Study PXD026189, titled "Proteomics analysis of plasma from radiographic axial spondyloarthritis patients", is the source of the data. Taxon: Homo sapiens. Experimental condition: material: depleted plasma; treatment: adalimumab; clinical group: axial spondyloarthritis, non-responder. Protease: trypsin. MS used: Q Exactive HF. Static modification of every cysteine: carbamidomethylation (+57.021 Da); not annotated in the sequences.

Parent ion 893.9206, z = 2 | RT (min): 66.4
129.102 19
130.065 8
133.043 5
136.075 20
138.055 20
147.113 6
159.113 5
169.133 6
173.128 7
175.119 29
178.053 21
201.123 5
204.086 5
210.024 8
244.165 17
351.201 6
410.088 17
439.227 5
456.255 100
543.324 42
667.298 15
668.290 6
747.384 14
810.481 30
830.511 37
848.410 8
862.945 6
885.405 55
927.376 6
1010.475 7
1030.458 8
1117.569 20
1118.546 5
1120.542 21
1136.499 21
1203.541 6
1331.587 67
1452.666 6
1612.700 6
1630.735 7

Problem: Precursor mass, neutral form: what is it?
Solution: 1785.827 Da. Working: subtract the proton mass 1.00728 from the m/z, then multiply by 2.

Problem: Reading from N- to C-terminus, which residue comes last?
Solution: R, arginine.

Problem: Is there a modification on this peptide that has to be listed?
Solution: Nope.

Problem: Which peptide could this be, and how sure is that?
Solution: RALDQYLMEFNACR
Probability correct: 99%

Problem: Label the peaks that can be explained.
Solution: 133.043 imm C(cam); 136.075 imm Y; 175.119 y1; 439.227 b4-NH3; 456.255 b4; 667.298 y5; 747.384 b6; 885.405 precursor-NH3²⁺; 927.376 y7; 1120.542 b9; 1203.541 y9; 1331.587 y10; 1612.700 b13; 1630.735 y13

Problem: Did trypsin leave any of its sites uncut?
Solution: n = 1; after R1.